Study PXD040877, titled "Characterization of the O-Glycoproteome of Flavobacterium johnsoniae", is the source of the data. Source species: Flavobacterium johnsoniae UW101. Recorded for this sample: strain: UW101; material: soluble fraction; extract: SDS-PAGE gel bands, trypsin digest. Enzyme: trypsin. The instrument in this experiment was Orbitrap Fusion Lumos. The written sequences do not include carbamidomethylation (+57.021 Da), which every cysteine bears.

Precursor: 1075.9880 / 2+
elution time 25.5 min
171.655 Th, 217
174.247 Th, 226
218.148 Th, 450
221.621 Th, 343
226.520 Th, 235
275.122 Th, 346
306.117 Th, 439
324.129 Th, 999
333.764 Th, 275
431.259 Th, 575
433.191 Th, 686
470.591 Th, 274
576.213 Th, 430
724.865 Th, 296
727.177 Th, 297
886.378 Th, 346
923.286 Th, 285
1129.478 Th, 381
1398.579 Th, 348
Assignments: 218.148 = y2 +AK, 431.259 = y4 +NV, 324.129 = b3 +GEH, 576.213 = b5 +HD, 306.117 = b3-H2O, 1129.478 = b10-CH4SO, 433.191 = int WM(ox)V
Rank 1: GEHHDGQWM(ox)VNHYINVAK
Match probability: 0.60
Runners-up: something unlisted (confidence 0.40)
Precursor neutral mass: 2149.961 Da